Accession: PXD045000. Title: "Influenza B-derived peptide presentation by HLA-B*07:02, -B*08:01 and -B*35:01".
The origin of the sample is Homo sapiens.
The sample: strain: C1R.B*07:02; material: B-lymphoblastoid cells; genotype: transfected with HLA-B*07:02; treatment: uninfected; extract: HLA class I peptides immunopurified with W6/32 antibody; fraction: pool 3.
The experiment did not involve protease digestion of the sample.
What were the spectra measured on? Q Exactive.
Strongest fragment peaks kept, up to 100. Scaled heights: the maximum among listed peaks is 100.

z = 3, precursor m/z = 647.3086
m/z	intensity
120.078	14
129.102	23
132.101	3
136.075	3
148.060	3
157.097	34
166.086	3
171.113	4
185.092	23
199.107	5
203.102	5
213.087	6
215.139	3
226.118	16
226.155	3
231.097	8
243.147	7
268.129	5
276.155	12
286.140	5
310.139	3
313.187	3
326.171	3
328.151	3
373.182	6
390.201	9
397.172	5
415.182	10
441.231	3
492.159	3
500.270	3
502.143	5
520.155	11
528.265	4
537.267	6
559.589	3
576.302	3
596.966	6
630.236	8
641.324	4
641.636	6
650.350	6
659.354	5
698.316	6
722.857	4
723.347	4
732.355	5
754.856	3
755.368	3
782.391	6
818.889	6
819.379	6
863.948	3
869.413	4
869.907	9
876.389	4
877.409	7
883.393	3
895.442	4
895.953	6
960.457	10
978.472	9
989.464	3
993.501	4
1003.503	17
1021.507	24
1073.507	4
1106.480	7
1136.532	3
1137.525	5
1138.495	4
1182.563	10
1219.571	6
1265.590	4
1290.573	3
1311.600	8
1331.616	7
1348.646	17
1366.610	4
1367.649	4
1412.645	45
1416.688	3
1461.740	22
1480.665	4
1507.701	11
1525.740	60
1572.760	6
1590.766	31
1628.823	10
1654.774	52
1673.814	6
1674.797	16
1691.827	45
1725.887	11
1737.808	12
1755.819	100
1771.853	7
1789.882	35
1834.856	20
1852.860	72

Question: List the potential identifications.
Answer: SPTELTEM[Oxidation]RNDLFNKE
Confidence in the match: very strong

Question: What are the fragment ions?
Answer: 148.060 y1, 276.155 y2, 390.201 y3, 537.267 y4, 650.350 y5, 1182.563 y9, 1311.600 y10, 1412.645 y11, 1525.740 y12, 1654.774 y13, 1755.819 y14, 1852.860 y15, 185.092 b2, 286.140 b3, 415.182 b4, 528.265 b5, 1290.573 b11, 1348.646 y11-64, 698.316 y11-17^2, 1461.740 y12-64, 754.856 y12-17^2, 1590.766 y13-64, 818.889 y13-18^2, 819.379 y13-17^2, 1691.827 y14-64, 1737.808 y14-18, 869.413 y14-18^2, 869.907 y14-17^2, 1834.856 y15-18, 268.129 b3-18, 397.172 b4-18, 157.097 a2, 500.270 a5, 641.636 parent-17^3, 171.113 PT-28 internal, 199.107 PT internal, 203.102 TE-28 internal, 213.087 TE-18 internal, 215.139 LT internal, 231.097 TE internal, 243.147 NK internal, 310.139 PTE-18 internal, 328.151 PTE internal, 441.231 PTEL internal, 120.078 Imm-F

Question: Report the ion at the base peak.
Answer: The m/z 1755.819 peak is y14, meaning the last 14 residues (TELTEMRNDLFNKE), charge 1+.

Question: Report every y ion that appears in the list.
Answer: y1, y2, y3, y4, y5, y9, y10, y11, y12, y13, y14 and y15.

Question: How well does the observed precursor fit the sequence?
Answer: Error in ppm: +2.4 (calculated m/z 647.3070).

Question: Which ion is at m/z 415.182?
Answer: m/z 415.182 = b4; the first 4 residues (SPTE), charge 1+.